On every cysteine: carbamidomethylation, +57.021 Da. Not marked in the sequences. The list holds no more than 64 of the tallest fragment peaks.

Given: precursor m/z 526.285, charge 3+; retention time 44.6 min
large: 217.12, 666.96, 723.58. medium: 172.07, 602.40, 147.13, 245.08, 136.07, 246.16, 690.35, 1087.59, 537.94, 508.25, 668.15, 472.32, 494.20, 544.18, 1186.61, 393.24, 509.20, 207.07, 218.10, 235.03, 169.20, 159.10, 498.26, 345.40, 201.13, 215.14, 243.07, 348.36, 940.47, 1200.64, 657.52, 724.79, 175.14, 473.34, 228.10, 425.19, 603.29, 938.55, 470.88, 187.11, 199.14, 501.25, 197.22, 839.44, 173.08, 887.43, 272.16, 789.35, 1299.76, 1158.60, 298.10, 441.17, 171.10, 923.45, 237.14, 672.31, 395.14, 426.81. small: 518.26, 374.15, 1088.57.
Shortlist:
1. MLEEERVPVTFVK | firm
Modified residues: none
Matched intensity: 55%
Bonds covered: 10 of 12
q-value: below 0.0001
Protein: Leiomodin-3 (LMOD3, Q0VAK6)
Position in protein: 84-96
Assignments: [(217.12, "a2"), (666.96, "y11^2"), (723.58, "y12^2"), (602.40, "y10^2"), (147.13, "y1"), (245.08, "b2"), (246.16, "y2"), (690.35, "y6"), (537.94, "y9^2"), (494.20, "y4"), (1186.61, "y10-NH3"), (393.24, "y3"), (197.22, "y3^2"), (887.43, "b7"), (789.35, "y7"), (374.15, "b3")]

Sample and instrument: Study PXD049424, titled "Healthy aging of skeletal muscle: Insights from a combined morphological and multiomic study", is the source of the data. Species of origin: Homo sapiens. Label-free proteomic profiling of healthy human skeletal muscle biopsies from two groups, to describe molecular differences in muscle under physiological conditions. The proteomes of the two groups were compared as part of a combined morphological, transcriptomic and proteomic study. Sample details: material: skeletal muscle biopsy; clinical group: healthy (no neuromuscular disorder); extract: whole tissue protein lysate, tryptic digest. Cleavage enzyme: trypsin. Instrument: Orbitrap Fusion Lumos; fragmentation: HCD. Fragment tolerance: 0.5 m/z.